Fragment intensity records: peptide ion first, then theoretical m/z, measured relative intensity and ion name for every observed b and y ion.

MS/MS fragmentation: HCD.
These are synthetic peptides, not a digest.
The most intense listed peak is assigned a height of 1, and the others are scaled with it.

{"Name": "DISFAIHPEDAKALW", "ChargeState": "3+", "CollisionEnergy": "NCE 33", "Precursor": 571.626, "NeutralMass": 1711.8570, "m_z": [205.097, 229.118, 316.150, 318.181, 389.218, 465.240, 517.313, 533.769, 588.350, 590.311, 625.830, 699.364, 703.377, 742.880, 832.420, 929.473, 1066.532], "ab": [0.78, 1.00, 0.18, 0.57, 0.03, 0.13, 0.05, 0.36, 0.08, 0.05, 0.19, 0.14, 0.03, 0.59, 0.02, 0.38, 0.01], "ion": ["y1", "b2", "b3", "y2", "y3", "y8^2", "y4", "y9^2", "y5", "y10^2", "y11^2", "y12^2", "y6", "y13^2", "y7", "y8", "y9"]}

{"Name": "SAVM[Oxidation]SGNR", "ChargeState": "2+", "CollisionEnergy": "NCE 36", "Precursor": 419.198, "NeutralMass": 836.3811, "m_z": [159.076, 175.119, 258.145, 289.162, 290.629, 340.163, 346.183, 433.215, 580.251, 679.319], "ab": [0.49, 0.59, 0.15, 0.04, 0.02, 0.02, 0.23, 1.00, 0.65, 0.13], "ion": ["b2", "y1", "b3", "y2", "y5^2", "y6^2", "y3", "y4", "y5", "y6"]}

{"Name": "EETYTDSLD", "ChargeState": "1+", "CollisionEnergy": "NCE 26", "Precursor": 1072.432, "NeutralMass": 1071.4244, "m_z": [247.129, 259.092, 334.161, 360.140, 523.203, 550.235, 624.251, 713.299, 739.278, 814.346, 826.310, 939.394], "ab": [0.11, 0.35, 0.19, 1.00, 0.31, 0.67, 0.39, 0.41, 0.51, 0.19, 0.57, 0.28], "ion": ["y2", "b2", "y3", "b3", "b4", "y5", "b5", "y6", "b6", "y7", "b7", "b8"]}

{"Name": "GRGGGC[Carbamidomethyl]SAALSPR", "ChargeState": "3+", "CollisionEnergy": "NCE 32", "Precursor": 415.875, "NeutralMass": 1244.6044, "m_z": [175.119, 272.166, 272.172, 359.204, 385.194, 472.288, 543.325, 545.225, 614.362, 632.257, 703.294, 774.331], "ab": [0.44, 0.22, 0.22, 0.44, 0.17, 0.75, 1.00, 0.13, 0.17, 0.21, 0.15, 0.24], "ion": ["y1", "y5^2", "y2", "y3", "b5", "y4", "y5", "b6", "y6", "b7", "b8", "b9"]}

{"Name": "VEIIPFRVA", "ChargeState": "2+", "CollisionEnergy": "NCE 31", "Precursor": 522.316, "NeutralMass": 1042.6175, "m_z": [229.118, 295.176, 342.202, 492.293, 589.346, 702.430, 815.514, 944.556], "ab": [0.63, 0.09, 0.27, 0.03, 1.00, 0.25, 0.36, 0.06], "ion": ["b2", "y5^2", "b3", "y4", "y5", "y6", "y7", "y8"]}